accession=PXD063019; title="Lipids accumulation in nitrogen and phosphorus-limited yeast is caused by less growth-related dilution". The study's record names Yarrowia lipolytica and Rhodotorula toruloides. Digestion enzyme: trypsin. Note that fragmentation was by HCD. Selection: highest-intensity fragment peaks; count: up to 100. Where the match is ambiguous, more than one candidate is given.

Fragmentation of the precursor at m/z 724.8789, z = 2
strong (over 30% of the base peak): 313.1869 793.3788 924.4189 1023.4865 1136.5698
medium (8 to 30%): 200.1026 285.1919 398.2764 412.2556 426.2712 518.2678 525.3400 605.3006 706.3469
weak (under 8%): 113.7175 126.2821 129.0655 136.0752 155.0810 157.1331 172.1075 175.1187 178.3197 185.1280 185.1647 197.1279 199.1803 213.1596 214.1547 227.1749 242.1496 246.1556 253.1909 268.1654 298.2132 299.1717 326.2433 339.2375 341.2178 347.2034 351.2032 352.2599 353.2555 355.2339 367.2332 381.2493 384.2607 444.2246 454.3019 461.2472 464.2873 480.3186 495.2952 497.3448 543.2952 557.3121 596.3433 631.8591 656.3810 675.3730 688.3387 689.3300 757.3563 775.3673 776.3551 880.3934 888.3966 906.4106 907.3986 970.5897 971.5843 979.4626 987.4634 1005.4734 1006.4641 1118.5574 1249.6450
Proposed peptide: AGAILVMSTSGNTAR (very strong, 99%)
Chemical formula: C59H105N19O21S
Precursor mass error: -1.4 ppm
Matched intensity: 85%
Cleavages seen: 13 of 14
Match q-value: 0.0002
Residues whose order the peaks leave open: A1-G2
Peaks accounted for: y9 = 924.42; y10 = 1023.49; y11 = 1136.57; y8 = 793.38; b4 = 313.19; a4 = 285.19; b5 = 426.27; b3 = 200.10; y7 = 706.35; a5 = 398.28; y6 = 605.30; y5 = 518.27; b6 = 525.34; internal GAI = 242.15; internal GAIL = 355.23; y1 = 175.12; y9-H2O = 906.41; a6 = 497.34; y10-H2O = 1005.47; internal AI-CO = 157.13; internal IL = 227.17; b2 = 129.07; y9-NH3 = 907.40; internal LV-CO = 185.16; internal LV = 213.16; y10-NH3 = 1006.46; y8-H2O = 775.37; b7 = 656.38; internal IL-CO = 199.18; y3 = 347.20; y2 = 246.16; y8-NH3 = 776.36; y4 = 461.25; internal AIL = 298.21; internal AI = 185.13; y12 = 1249.65; y11-H2O = 1118.56; internal ILV = 326.24; y7-H2O = 688.34; a3 = 172.11